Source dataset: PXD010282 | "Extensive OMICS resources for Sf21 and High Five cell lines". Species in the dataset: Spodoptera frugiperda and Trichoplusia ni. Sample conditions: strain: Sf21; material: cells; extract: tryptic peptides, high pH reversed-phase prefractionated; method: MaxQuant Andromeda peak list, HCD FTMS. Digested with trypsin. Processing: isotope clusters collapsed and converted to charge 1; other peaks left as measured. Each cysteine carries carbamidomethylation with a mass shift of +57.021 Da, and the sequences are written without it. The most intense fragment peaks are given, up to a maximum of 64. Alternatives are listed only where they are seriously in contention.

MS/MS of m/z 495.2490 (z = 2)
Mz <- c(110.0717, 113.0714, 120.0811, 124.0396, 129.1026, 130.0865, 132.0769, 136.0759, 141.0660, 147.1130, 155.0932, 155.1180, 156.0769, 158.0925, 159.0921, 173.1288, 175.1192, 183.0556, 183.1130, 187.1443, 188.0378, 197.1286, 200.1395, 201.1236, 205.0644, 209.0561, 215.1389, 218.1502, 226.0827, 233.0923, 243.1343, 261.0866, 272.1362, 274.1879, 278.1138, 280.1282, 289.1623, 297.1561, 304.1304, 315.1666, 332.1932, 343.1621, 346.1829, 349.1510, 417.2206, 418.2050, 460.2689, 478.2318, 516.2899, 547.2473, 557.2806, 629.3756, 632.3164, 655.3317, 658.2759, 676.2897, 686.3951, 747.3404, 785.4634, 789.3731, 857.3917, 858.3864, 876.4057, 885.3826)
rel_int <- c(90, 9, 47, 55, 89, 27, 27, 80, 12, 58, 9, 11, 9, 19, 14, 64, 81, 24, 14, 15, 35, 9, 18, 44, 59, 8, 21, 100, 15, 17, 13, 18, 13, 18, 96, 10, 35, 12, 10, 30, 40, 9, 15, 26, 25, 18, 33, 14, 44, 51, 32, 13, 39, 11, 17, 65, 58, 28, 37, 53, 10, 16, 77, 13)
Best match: LSLEEENR
Estimated confidence: 0.99
Elemental formula: C40H68N12O17; Precursor error: +0.9 ppm; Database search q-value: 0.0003; Neutral mass: 988.483 Da; Order taken from the database: none
Explained peaks: 158.0925 y1-NH3, 173.1288 a2, 175.1192 y1, 183.1130 b2-H2O, 201.1236 b2, 272.1362 y2-NH3, 289.1623 y2, 418.2050 y3, 547.2473 y4, 658.2759 y5-H2O, 676.2897 y5, 789.3731 y6, 876.4057 y7